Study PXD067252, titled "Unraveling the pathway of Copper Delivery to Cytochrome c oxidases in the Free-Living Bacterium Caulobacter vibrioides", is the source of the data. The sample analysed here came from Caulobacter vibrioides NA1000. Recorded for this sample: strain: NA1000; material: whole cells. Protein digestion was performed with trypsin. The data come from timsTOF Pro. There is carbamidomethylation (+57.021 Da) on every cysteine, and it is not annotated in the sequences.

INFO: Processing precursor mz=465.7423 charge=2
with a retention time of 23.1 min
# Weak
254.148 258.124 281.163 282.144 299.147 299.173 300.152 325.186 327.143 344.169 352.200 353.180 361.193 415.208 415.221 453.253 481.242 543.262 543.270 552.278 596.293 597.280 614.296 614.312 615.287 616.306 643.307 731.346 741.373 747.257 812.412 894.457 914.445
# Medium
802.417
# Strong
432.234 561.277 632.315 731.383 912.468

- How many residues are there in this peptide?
  Its length is 8 residues.

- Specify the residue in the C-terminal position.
  R = arginine.

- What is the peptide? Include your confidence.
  {"QAVAEAWR": "confident, 99%"}

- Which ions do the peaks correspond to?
  258.12 [internal AW], 281.16 [b3-H2O], 282.14 [b3-NH3], 299.17 [b3], 344.17 [y2-NH3], 352.20 [b4-H2O], 353.18 [b4-NH3], 361.19 [y2], 415.21 [y3-NH3], 432.23 [y3], 481.24 [b5-H2O], 543.27 [y4-H2O], 552.28 [b6-H2O], 561.28 [y4], 615.29 [y5-NH3], 632.32 [y5], 731.38 [y6], 802.42 [y7]

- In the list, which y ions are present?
  y2, y3, y4, y5, y6 and y7.

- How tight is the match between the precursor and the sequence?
  Against the calculated m/z of 465.7432, the error is -2.0 ppm.

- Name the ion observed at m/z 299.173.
  Identity of m/z 299.173: b3 - the first 3 residues (QAV), charge 1+.

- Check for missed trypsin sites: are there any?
  Missed sites: 0.